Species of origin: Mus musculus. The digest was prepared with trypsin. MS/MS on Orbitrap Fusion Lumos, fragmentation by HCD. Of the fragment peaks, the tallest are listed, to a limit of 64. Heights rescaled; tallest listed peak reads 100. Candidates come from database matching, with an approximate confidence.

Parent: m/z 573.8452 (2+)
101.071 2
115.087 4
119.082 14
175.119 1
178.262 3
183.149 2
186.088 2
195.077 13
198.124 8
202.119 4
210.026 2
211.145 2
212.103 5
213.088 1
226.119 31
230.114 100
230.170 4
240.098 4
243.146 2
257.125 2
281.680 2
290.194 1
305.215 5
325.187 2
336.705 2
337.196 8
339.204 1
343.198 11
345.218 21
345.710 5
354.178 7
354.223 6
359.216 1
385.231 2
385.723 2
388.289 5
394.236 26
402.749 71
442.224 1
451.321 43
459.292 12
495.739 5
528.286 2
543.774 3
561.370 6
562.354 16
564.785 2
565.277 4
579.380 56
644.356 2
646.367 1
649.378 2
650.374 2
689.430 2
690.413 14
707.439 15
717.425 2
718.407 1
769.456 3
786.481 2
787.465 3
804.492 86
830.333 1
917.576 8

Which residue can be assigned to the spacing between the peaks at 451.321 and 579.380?
Measured gap 128.059 versus residue mass 128.059: a match to glutamine (Q).

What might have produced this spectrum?
TQLPQQK(tmtpro) 0.99

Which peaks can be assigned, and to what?
m/z 101.071: immonium Q
m/z 183.149: LP-CO internal
m/z 198.124: PQ-CO internal
m/z 202.119: a2
m/z 211.145: LP internal
m/z 212.103: b2-H2O
m/z 213.088: b2-NH3
m/z 226.119: PQ internal
m/z 230.114: b2
m/z 257.125: QQ internal
m/z 305.215: tag ion
m/z 325.187: b3-H2O
m/z 339.204: QLP internal
m/z 343.198: b3
m/z 354.178: PQQ internal
m/z 394.236: y4-NH3 2+
m/z 402.749: y4 2+
m/z 451.321: y1
m/z 459.292: y5 2+
m/z 561.370: y2-H2O
m/z 562.354: y2-NH3
m/z 579.380: y2
m/z 689.430: y3-H2O
m/z 690.413: y3-NH3
m/z 707.439: y3
m/z 786.481: y4-H2O
m/z 787.465: y4-NH3
m/z 804.492: y4
m/z 917.576: y5

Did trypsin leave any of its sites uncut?
None were missed.